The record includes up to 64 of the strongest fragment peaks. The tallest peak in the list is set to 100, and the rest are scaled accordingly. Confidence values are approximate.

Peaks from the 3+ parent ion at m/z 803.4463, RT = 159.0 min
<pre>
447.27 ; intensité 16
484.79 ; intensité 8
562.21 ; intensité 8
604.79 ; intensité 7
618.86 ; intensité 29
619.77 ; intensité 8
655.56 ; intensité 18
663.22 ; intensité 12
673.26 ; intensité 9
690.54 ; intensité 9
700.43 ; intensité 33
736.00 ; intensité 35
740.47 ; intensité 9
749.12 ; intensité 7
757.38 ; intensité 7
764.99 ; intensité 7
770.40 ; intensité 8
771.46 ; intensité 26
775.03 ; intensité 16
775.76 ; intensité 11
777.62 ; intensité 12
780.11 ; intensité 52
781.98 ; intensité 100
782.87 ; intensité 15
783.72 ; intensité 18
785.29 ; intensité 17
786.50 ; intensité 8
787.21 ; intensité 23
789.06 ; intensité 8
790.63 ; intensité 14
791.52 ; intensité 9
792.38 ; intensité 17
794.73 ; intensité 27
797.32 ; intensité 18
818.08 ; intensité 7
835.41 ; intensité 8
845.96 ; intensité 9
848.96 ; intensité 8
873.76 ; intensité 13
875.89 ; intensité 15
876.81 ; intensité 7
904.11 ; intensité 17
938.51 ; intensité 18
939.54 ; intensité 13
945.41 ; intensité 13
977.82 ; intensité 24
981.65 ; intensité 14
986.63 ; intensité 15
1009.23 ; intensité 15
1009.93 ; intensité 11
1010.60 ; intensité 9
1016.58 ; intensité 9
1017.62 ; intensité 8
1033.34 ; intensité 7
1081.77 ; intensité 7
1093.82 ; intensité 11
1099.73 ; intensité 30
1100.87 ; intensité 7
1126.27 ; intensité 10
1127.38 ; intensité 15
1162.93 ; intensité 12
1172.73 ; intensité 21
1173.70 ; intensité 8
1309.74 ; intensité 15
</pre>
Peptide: (tmt)-QAPFLVTLHYAFQTDAK(tmt) 99%
Intensity explained: 32%
Backbone bonds with an ion: 9 of 16
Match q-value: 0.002
Protein's organism: Homo sapiens
Precursor neutral mass: 2407.317 Da
Order not fixed by the main ion series: Q1-F4, L5-T7, F12-Q13, A16-K17
Peak identities: 447.27 = y2, 562.21 = y3, 663.22 = y4, 938.51 = y6, 1172.73 = y8, 1309.74 = y9, 655.56 = y9++, 673.26 = b4, 986.63 = b7, 1099.73 = b8, 618.86 = b9++, 700.43 = b10++, 736.00 = b11++, 873.76 = b13++, 1081.77 = b8-H2O, 981.65 = b15++ or y15-H2O++, 939.54 = y6 13C, 1100.87 = b8 13C, 1173.70 = y8 13C

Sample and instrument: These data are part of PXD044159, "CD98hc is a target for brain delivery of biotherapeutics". organism=Homo sapiens. The study engineers an Fc-based transport vehicle binding CD98hc (SLC3A2) to carry antibodies across the blood-brain barrier, and characterises its kinetics and biodistribution in knock-in mice and cynomolgus monkeys. These runs are TMT-multiplexed proteomics of isolated brain vessels (capillaries), likely used to profile membrane transporter targets such as CD98hc at the blood-brain barrier. The runs are two TMT sets, each split into 8 high-pH fractions. Protease used: trypsin. Fragment spectra were generated by CID and measured on Orbitrap Fusion. Fragment m/z values are accurate only to about 0.5.